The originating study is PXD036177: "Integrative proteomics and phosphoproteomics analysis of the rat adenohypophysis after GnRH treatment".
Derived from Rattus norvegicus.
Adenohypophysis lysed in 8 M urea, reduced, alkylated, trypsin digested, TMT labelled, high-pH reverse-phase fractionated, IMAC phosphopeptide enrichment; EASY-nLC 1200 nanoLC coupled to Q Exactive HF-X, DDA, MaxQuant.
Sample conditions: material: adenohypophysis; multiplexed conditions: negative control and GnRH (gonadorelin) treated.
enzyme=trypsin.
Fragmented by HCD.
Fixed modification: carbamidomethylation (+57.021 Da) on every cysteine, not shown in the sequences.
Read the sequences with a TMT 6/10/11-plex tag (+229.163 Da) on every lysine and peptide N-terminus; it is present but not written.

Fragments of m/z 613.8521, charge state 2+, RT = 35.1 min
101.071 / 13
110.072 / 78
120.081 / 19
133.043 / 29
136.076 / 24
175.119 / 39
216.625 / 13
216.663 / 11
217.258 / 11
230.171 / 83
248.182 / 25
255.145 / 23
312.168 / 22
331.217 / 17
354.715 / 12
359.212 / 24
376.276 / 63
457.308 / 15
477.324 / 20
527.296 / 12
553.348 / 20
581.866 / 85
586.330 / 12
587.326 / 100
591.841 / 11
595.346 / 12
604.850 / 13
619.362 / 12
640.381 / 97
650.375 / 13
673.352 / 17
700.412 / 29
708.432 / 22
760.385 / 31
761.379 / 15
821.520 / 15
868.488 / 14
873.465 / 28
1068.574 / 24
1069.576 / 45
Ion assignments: 175.119 (y1), 230.171 (tag ion), 255.145 (y2-NH3), 312.168 (y3-NH3), 331.217 (a1), 359.212 (b1), 527.296 (y5), 587.326 (b3), 604.850 (parent-H2O²⁺), 640.381 (y6), 700.412 (b4), 868.488 (y8)
Best hit: ELDLPTGPR
ID confidence: 99%
Mods: only the fixed ones | Chemical formula: C51[13C]4H92N13[15N]O17 | Calculated monoisotopic mass: 1225.6869 Da | Precursor error: +2.2 ppm | Share of listed intensity explained: 40% | Bond coverage: 4 of 8 | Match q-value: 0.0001 | From protein: Telomerase protein component 1 (Tep1, O08653) | Organism: Rattus norvegicus